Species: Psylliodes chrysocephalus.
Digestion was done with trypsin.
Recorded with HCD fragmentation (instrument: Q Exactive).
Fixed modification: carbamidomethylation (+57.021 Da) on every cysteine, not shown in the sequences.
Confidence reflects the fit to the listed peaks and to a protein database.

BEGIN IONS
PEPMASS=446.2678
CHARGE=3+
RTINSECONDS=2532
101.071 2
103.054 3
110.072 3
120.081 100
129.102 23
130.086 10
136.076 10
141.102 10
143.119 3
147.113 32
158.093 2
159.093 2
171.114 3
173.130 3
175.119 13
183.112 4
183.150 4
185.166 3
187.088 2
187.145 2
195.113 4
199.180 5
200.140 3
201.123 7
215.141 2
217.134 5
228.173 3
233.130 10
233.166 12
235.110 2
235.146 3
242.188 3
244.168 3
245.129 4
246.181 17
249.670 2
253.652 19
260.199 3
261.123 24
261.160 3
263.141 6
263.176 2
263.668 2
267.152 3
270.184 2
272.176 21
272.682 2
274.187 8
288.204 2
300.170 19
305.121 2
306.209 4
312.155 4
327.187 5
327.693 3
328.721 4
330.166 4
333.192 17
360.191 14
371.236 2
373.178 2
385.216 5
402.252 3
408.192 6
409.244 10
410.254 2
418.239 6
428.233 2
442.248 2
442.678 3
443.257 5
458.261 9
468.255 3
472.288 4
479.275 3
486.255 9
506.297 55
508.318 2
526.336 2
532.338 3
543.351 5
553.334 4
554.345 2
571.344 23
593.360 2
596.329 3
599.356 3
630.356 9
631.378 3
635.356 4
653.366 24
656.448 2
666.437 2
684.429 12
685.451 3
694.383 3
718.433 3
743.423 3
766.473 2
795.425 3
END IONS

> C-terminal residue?
Lysine [K].

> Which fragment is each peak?
* 147.113 = y1
* 246.181 = y2
* 409.244 = y3
* 506.297 = y4
* 253.652 = y4++
* 653.366 = y5
* 327.187 = y5++
* 242.188 = b2
* 458.261 = b4
* 571.344 = b5
* 684.429 = b6
* 129.102 = y1-H2O
* 130.086 = y1-NH3
* 228.173 = y2-H2O
* 553.334 = b5-H2O
* 543.351 = a5
* 173.130 = int(SL-CO)
* 183.112 = int(SL-H2O)
* 201.123 = int(SL)
* 217.134 = int(FP-CO)
* 233.130 = int(PY-CO)
* 233.166 = int(IF-CO)
* 235.146 = int(YV-CO)
* 245.129 = int(FP)
* 261.123 = int(PY)
* 261.160 = int(IF)
* 263.141 = int(YV)
* 312.155 = int(ESL-H2O)
* 330.166 = int(ESL)
* 360.191 = int(PYV)
* 408.192 = int(FPY)
* 120.081 = Imm-F
* 136.076 = Imm-Y

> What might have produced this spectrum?
IKESLIFPYVK, 99%

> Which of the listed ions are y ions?
y1, y2, y3, y4 and y5.

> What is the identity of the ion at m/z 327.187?
It is y5++ at m/z 327.187: the last 5 residues (FPYVK), charge 2+.